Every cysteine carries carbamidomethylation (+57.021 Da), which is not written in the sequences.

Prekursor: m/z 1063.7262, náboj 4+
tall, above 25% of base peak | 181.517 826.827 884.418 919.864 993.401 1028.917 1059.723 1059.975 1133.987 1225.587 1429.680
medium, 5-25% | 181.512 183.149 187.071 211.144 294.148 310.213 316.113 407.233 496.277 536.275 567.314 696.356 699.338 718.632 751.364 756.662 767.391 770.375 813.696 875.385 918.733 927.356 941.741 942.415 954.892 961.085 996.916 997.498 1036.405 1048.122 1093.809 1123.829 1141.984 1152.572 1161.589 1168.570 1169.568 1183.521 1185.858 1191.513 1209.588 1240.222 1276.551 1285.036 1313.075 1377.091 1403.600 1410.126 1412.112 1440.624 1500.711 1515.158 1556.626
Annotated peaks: 294.148 y2 +M[Oxidation]K, 407.233 y3 +L, 536.275 y4 +E, 699.338 y5 +Y, 770.375 y6 +A, 884.418 y7 +N, 997.498 y8 +L, 1168.570 y10 +GN, 1225.587 y11 +G, 1429.680 y13 +GF, 1500.711 y14 +A, 826.827 b14++, 919.864 b15++ +W, 993.401 b16++ +F, 1028.917 b17++ +A, 718.632 b18+++ +P, 1133.987 b19++ +I, 1183.521 b20++ +V, 1276.551 b22++ +AD, 1412.112 b25++ +AEA, 941.741 b25+++, 1440.624 b26++ +G, 1161.589 y11-CH4SO, 1403.600 b25-NH3++, 183.149 int(PI-CO), 187.071 int(EG), 211.144 int(PI), 310.213 int(PIV), 316.113 int(DAE), 496.277 int(PIVAD), 567.314 int(PIVADA), 1169.568 y10 isotope
Proposed sequence: MDQM[Oxidation]QHSEGRGDTYWFAPIVADAEAGFGGNLNAYELM[Oxidation]K (confidence 50%); alternatively M[Oxidation]DQMQHSEGRGDTYWFAPIVADAEAGFGGNLNAYELM[Oxidation]K (confidence 45%)

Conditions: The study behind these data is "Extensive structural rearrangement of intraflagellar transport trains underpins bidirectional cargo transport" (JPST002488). Sample organism: Chlamydomonas reinhardtii. Sample conditions: strain: CC-4422 (dhc1b-3, mt+); genotype: dhc1b-3 temperature-sensitive dynein-2 heavy chain mutant; material: cilia; treatment: 34 °C for 10 hours, in situ DSSO cross-linking; medium: Tris-acetate-phosphate (TAP); extract: DSSO cross-linked peptides, size exclusion chromatography fraction; fraction: SEC B2. The digest was prepared with trypsin. Mass spectrometer used: Orbitrap Eclipse.